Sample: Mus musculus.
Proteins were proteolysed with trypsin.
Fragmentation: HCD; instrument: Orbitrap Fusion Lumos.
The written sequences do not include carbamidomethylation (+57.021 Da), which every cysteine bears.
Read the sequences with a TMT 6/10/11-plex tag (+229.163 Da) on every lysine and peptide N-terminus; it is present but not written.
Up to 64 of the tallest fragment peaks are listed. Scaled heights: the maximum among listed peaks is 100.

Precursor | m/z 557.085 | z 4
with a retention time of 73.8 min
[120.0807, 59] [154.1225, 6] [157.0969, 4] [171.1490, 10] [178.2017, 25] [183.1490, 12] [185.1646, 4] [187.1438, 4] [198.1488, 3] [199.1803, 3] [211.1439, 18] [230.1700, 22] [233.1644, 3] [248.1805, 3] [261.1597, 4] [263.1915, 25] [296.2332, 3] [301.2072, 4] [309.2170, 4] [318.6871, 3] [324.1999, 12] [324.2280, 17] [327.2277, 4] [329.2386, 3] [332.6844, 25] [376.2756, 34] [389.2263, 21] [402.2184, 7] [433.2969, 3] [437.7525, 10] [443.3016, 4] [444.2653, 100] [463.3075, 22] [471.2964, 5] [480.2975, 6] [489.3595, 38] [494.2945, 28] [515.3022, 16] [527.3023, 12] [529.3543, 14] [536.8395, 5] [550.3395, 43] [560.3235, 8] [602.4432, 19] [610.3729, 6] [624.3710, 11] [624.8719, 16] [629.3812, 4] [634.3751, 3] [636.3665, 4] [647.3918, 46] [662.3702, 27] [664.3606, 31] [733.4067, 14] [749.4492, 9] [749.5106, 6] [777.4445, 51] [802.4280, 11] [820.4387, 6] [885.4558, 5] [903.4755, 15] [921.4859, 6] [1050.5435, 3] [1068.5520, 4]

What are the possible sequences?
{"APEHIPLLFIAFPSSK": "99%"}

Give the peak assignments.
120.0807,immonium F
183.1490,internal IP-CO
211.1439,internal IP
230.1700,cleaved tag
233.1644,internal LF-CO
261.1597,internal LF
301.2072,b1
324.1999,y4++
324.2280,internal IPL
332.6844,b4++
376.2756,y1
389.2263,b5++
437.7525,b6++
463.3075,y2
471.2964,internal PLLF
494.2945,b7++
527.3023,b3
550.3395,y3
624.3710,b9++
624.8719,b9++ isotope
629.3812,y4-H2O
636.3665,a4
647.3918,y4
664.3606,b4
749.4492,a5
777.4445,b5

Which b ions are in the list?
b1, b3, b4, b5, b6, b7 and b9.

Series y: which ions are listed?
y1, y2, y3 and y4.

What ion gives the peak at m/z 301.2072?
The peak at m/z 301.2072 is assigned to b1, which represents the first residue (A), charge 1+.

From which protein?
All-trans-retinol 13,14-reductase (Retsat, Q64FW2), residues 430 to 445.